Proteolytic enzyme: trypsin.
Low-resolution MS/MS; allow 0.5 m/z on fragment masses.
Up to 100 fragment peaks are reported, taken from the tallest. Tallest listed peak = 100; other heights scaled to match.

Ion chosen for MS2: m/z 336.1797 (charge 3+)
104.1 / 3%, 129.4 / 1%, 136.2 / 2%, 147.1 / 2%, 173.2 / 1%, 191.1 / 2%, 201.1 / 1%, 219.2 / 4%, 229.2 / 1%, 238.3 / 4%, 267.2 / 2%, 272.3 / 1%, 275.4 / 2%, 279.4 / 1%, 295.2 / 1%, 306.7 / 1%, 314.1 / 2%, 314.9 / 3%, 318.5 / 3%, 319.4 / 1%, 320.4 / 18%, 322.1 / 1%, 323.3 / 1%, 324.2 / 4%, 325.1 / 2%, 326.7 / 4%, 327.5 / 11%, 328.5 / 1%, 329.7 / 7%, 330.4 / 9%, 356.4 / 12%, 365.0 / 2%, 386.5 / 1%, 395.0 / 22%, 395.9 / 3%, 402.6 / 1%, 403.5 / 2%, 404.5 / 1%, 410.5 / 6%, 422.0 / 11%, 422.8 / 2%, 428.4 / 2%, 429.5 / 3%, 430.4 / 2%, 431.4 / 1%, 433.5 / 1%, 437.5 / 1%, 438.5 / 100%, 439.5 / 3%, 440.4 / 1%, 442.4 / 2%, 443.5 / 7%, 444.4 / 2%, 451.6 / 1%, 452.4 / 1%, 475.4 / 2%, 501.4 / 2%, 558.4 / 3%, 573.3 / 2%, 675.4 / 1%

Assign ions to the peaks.
* 238.3 = y4++
* 395.0 = y7++ +LAE
* 438.5 = y8++ +S
* 219.2 = b2 +MS
* 314.1 = b3-H2O
* 422.0 = b8-H2O++
* 191.1 = a2
* 330.4 = prec-H2O+++

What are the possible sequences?
MSLAEAEKK, confident, 99%

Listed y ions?
y4, y7 and y8.